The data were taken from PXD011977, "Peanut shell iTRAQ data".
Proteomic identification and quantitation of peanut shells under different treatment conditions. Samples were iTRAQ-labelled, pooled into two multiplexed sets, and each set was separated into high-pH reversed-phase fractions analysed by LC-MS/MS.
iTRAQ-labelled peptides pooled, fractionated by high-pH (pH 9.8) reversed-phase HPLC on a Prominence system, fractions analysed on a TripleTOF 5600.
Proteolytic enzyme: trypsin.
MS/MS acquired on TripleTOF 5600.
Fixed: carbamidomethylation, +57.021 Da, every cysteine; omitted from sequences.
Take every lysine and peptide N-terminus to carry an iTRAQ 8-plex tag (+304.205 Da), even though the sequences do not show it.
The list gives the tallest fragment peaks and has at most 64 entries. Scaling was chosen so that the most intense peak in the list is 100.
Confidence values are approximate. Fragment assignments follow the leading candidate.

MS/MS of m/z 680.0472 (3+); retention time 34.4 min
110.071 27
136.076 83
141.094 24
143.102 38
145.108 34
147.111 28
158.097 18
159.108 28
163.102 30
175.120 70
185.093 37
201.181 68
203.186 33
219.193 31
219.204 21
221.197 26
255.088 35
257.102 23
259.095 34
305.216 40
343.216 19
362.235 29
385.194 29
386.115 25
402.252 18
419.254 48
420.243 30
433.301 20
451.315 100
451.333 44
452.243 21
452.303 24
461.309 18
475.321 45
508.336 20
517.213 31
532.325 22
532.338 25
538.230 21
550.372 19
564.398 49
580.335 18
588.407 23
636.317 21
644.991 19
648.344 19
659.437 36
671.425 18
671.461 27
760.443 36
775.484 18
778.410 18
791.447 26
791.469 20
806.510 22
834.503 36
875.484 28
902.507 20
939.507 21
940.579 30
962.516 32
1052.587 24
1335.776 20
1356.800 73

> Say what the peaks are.
y(1) 175.120; y(6) 778.410; y(7) 875.484; y(8) 962.516; b(1) 362.235; b(2) 475.321; b(5) 834.503; a(5) 806.510; Imm-Y 136.076; intact tag 305.216

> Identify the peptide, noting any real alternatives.
GLPVYIESPIYNVNR, secure, 99%

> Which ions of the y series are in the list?
y1, y6, y7 and y8.

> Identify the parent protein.
glutamate synthase (NADH) (Ahy_A07g034061, A0A445CAS1), residues 1458 to 1472; number of other genes with the same peptide: 1.

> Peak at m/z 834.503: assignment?
That peak, m/z 834.503, is b(5): the first 5 residues (GLPVY), charge 1+.